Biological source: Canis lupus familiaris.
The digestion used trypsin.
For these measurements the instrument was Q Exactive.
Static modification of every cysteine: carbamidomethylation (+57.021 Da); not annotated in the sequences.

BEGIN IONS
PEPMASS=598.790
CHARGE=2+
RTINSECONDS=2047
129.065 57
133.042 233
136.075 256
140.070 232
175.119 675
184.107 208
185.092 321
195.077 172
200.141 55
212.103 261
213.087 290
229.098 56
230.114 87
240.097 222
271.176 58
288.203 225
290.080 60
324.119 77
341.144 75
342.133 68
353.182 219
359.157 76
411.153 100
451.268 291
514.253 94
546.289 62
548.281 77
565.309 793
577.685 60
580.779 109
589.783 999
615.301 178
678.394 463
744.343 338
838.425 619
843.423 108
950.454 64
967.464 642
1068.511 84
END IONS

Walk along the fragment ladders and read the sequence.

With a charge of 2+, the precursor at m/z 598.790 amounts to 1195.565 Da as a neutral molecule.

y fragments, read from the C-terminus, starting with one water and one proton (19.018):
y1 175.119: +156.101 = R
y2 288.203: +113.084 = L/I
y3 451.268: +163.065 = Y
y4 565.309: +114.041 = N
y5 678.394: +113.085 = L/I
y6 838.425: +160.031 = C(+57.02)
y7 967.464: +129.039 = E
y8 1068.511: +101.047 = T
Delta mass, final y ion to intact peptide (MH+): 128.06 = Q

The b-ion series, read from the N-terminus, with a start of 1.007 (one proton):
b2 230.114: +229.107 = perhaps Q + T (order unknown)
b3 359.157: +129.043 = E

QTECLNYIR is the matched peptide, and its calculated mass is 1195.566 Da. Telling L from I takes more than these masses.

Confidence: secure
Assigned peaks: 175.12 (y1), 288.20 (y2), 451.27 (y3), 565.31 (y4), 678.39 (y5), 838.43 (y6), 967.46 (y7), 1068.51 (y8), 230.11 (b2), 359.16 (b3), 271.18 (y2-17), 548.28 (y4-17), 212.10 (b2-18), 213.09 (b2-17), 341.14 (b3-18), 342.13 (b3-17), 589.78 (parent-18^2), 290.08 (internal EC), 133.04 (Imm-C(cam)), 136.08 (Imm-Y)